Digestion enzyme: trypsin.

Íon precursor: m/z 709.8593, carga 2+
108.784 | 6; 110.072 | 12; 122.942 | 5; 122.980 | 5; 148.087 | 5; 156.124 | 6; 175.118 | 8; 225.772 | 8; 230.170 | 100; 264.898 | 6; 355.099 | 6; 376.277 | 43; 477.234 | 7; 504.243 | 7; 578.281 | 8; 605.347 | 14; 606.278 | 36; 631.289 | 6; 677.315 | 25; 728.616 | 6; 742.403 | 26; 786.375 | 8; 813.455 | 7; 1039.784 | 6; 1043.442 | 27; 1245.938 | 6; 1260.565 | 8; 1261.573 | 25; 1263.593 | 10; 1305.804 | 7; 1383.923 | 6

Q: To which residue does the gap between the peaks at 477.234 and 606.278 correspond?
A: The spacing comes out at 129.044. That corresponds to glutamate (E), residue mass 129.043.

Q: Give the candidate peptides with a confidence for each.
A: [TMT6plex]-SC[Carbamidomethyl]EAHNDK[TMT6plex]
How sure: 0.99

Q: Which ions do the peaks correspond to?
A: 376.277 y1 | 605.347 y3 | 742.403 y4 | 477.234 b2 | 606.278 b3 | 677.315 b4 | 1043.442 b7 | 578.281 a3 | 110.072 imm H | 230.170 intact tag